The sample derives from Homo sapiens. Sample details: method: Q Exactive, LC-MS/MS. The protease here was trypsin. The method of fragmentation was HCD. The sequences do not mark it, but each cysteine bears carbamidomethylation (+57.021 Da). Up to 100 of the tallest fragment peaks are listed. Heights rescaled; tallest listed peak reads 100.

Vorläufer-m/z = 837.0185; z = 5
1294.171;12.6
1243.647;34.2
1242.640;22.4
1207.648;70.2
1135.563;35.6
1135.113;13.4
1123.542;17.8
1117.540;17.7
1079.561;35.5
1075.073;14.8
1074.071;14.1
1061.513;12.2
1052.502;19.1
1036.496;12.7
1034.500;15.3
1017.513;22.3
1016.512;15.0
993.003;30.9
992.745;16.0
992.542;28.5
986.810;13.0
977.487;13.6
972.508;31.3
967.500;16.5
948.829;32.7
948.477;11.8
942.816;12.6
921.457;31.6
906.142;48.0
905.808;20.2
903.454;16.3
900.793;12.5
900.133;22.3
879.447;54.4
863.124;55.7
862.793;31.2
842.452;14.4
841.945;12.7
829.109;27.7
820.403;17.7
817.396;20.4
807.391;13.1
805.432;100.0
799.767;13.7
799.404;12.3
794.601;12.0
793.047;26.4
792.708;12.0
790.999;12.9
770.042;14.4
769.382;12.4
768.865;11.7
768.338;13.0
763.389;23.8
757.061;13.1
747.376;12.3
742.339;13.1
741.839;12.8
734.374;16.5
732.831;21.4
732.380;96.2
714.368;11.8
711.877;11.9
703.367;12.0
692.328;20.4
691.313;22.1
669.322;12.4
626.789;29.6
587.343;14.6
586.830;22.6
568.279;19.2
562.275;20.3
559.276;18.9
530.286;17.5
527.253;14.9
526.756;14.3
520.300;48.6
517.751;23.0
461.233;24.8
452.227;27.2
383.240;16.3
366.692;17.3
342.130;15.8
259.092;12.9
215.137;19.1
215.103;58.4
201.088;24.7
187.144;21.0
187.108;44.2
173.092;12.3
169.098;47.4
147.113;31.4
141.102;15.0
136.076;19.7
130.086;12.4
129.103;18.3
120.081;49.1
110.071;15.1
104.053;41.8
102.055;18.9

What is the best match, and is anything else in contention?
{"VDPAGRYFAGTMAEETAPAVLERHQGALYSLFPDHHVK": "very strong, 99%"}

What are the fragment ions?
805.432 y21³⁺, 732.380 y6, 1207.648 y21²⁺, 215.103 b2, 863.124 y23³⁺ 13C, 879.447 y7, 120.081 Imm-F, 520.300 y4, 906.142 y24³⁺ 13C, 169.098 int. PA, 187.108 a2, 104.053 Imm-M, 1135.563 b11, 1079.561 y9, 1243.647 y10 13C, 948.829 y25³⁺, 147.113 y1, 972.508 y26³⁺, 862.793 y23³⁺, 992.542 y8, 829.109 y22³⁺, 201.088 int. AE, 517.751 b10²⁺, 1242.640 y10, 1017.513 y17²⁺, 905.808 y24³⁺, 136.076 Imm-Y, 568.279 b11²⁺, 559.276 b11-H2O²⁺, 102.055 Imm-E, 129.103 y1-H2O, 1117.540 b11-H2O, 366.692 y6²⁺, 383.240 y3, 1034.500 b10, 110.071 Imm-H, 1016.512 b10-H2O, 141.102 int. PA-CO, 1074.071 y18²⁺, 977.487 b9, 742.339 b7-NH3, 259.092 int. EE, 669.322 b13²⁺, 130.086 y1-NH3, 173.092 int. TA, 714.368 y6-H2O

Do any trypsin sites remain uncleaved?
n = 2; after R6 and R23.

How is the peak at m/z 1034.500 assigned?
You are looking at b10 at m/z 1034.500, which corresponds to the first 10 residues (VDPAGRYFAG), charge 1+.

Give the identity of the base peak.
At m/z 805.432 the ion is y21³⁺, which denotes the last 21 residues (PAVLERHQGALYSLFPDHHVK), charge 3+.